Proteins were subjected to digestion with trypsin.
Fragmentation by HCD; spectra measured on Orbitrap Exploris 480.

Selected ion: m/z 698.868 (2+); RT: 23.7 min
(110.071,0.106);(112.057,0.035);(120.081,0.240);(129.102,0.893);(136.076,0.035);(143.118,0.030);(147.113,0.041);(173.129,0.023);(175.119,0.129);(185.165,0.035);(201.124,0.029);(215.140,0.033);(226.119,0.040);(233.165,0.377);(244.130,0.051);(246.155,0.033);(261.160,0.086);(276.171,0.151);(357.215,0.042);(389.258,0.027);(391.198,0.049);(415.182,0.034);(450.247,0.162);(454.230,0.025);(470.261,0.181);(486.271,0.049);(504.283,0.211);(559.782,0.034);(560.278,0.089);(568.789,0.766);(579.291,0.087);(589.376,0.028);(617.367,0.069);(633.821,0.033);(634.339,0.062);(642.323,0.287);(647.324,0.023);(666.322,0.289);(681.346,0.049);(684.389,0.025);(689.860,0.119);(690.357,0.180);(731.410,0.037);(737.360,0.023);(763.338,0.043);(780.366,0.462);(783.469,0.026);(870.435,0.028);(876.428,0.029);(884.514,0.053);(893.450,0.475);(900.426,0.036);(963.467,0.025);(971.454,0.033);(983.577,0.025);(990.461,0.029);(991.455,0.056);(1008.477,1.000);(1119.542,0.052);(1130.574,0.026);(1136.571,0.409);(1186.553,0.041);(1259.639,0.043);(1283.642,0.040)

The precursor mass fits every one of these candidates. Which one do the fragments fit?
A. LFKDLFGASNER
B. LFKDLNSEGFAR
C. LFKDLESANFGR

Answer: B

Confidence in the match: secure
Interpreted peaks: {"y1": 175.119, "y2": 246.155, "y4": 450.247, "y5": 579.291, "y6": 666.322, "y7": 780.366, "y8": 893.450, "y9": 1008.477, "y10": 1136.571, "y10++": 568.789, "y11": 1283.642, "y11++": 642.323, "b2": 261.160, "b3": 389.258, "b4": 504.283, "b5": 617.367, "b6": 731.410, "y7-NH3": 763.338, "y8-NH3": 876.428, "y9-H2O": 990.461, "y9-NH3": 991.455, "y10-NH3": 1119.542, "y10-H2O++": 559.782, "y10-NH3++": 560.278, "b4-H2O": 486.271, "a2": 233.165, "a5": 589.376, "prec-H2O++": 689.860, "prec-NH3++": 690.357, "int. KD": 244.130, "int. FK": 276.171, "int. KDL": 357.215, "int. FKD": 391.198, "imm F": 120.081}
Probably mixed in: VISQAYAAYAEGR [z=2] - y7 737.360, y8 900.426, y9 971.454, y11 1186.553